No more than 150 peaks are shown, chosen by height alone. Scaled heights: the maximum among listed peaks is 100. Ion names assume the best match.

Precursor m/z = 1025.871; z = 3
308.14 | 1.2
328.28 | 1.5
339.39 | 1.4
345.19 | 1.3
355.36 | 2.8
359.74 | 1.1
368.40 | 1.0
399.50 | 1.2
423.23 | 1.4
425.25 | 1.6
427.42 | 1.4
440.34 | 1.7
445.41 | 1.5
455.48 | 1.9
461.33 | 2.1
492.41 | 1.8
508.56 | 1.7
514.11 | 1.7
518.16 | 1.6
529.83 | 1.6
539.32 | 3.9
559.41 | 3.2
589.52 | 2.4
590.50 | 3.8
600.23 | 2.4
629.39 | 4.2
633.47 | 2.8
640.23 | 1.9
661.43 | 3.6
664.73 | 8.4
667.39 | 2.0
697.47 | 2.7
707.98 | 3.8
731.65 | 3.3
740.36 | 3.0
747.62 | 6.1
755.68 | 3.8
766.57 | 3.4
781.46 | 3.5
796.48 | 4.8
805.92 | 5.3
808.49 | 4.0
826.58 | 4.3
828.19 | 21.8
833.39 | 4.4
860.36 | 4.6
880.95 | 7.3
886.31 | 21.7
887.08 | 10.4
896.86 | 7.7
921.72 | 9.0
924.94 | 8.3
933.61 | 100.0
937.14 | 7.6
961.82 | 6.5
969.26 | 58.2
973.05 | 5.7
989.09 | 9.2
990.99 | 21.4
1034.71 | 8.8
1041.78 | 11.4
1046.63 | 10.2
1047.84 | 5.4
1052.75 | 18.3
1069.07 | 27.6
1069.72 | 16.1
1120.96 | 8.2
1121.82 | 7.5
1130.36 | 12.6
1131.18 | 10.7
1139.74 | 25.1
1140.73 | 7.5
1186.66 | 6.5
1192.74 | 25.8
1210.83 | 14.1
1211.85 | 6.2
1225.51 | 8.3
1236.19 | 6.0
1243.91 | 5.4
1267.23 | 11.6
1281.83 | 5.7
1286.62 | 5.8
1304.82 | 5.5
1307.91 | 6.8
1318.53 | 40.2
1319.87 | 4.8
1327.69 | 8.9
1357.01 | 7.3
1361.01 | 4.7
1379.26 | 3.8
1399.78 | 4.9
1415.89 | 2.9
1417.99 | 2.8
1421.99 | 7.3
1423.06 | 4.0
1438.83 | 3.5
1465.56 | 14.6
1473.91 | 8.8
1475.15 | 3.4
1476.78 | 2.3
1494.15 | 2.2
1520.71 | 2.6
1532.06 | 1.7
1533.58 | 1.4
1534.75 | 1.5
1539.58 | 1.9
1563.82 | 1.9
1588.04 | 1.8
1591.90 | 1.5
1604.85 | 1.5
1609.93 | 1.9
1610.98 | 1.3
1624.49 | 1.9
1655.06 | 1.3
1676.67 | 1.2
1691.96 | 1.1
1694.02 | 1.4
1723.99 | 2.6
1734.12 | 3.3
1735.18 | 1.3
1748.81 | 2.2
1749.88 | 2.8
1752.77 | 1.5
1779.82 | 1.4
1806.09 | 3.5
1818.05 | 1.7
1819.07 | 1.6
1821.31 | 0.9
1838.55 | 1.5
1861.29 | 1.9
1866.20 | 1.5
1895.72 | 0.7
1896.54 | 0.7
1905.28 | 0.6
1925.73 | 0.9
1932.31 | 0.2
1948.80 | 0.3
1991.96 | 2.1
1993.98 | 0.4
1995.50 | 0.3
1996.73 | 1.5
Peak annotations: 461.33 y3 +QWK, 590.50 y4 +E, 661.43 y5 +A, 1046.63 y8 +ND(+57.02)V, 559.41 y9++ +A, 1327.69 y11 +PL, 664.73 y11++, 828.19 y14++ +PDD, 933.61 y16++ +PN, 969.26 y17++ +A, 1069.07 y19++ +LS, 1225.51 y22++ +QAL, 1281.83 y23++ +I, 826.58 b8, 1052.75 b10 +LL, 1139.74 b11 +S, 1210.83 b12 +A, 1307.91 b13 +P, 1421.99 b14 +N, 1243.91 b24++, 1465.56 b27++ +EQW, 921.72 b9-H2O, 1034.71 b10-H2O, 1192.74 b12-H2O, 1140.73 b11 iso1, 1211.85 b12 iso1, 1423.06 b14 iso1
Best match: TVLLSIQALLSAPNPDDPLAND(+57.02)VAEQWK
P(correct): 0.55
Competing matches: TVLLSIQALLSAPNPDDPLANDVAE(+57.02)QWK, probability 0.10
The peaks do not settle the modification site.

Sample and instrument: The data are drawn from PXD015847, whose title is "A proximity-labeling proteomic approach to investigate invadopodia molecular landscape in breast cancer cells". Species sampled: Homo sapiens. Recorded for this sample: strain: MDA-MB-231; material: cells; extract: avidin pulldown of biotinylated proteins. Proteins were subjected to digestion with trypsin. The mass spectrometer used for acquisition was LTQ Orbitrap Velos. Fragment m/z values are accurate only to about 0.5.